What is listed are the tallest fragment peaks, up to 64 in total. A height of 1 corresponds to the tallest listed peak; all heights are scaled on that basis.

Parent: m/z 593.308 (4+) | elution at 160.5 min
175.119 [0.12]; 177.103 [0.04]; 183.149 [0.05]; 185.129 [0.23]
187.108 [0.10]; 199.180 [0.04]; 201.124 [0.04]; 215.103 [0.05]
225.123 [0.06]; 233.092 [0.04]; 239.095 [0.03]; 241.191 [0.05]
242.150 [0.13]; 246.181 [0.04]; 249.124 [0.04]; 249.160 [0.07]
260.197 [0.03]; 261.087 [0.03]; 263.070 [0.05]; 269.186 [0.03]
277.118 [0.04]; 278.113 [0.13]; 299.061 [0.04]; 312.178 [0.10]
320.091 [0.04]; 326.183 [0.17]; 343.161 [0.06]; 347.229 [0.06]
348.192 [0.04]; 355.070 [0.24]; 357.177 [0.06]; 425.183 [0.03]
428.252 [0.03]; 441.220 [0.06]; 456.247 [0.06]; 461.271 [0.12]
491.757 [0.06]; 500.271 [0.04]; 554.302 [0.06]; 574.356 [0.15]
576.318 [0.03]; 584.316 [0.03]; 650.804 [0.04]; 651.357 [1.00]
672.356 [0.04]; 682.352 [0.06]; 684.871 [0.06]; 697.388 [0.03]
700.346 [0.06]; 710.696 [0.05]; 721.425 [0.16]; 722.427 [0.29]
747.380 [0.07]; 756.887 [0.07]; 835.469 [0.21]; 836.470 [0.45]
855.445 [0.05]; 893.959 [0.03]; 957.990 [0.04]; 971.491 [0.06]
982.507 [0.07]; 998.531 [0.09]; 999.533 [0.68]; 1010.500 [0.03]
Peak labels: y1 at 175.119; y2 at 312.178; y3 at 441.220; y4 at 554.302; y5 at 651.357; y5++ at 326.183; y7 at 855.445; y15++ at 893.959; y16++ at 957.990; b2 at 242.150; b3 at 357.177; b4 at 456.247; b6 at 697.388; b12++ at 684.871; b2-NH3 at 225.123; a4 at 428.252; int. DM(ox)G at 320.091; int. QDV at 343.161
Putative peptide: LQDVQLSKELVDM(ox)GFPIEHR
Confidence in the match: 99%
Mods: oxidation on M13
Molecular formula: C104H168N28O33S
Monoisotopic mass: 2369.2049 Da
Intensity explained: 33%
Protein: Protein clueless (clu, A1ZAB5)
Residues: 668-687
Precursor neutral mass: 2369.203 Da
Residues the ladder does not order: L1-Q2, S7-D12, G14-F15
Looks chimeric with: ALYNFLNTVK [z=2] - b2 at 185.129; y2 at 246.181; y3 at 347.229; b3 at 348.192; y4 at 461.271; y5 at 574.356; y6 at 721.425; y7 at 835.469; y8 at 998.531

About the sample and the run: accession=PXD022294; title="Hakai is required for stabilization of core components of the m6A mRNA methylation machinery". Source organism: Drosophila melanogaster. Experimental condition: strain: S2R+; material: cells; genotype: control knockdown (lacZ dsRNA). Digestion enzyme: trypsin. The mass spectrometer used was Q Exactive Plus, with HCD as the fragmentation method.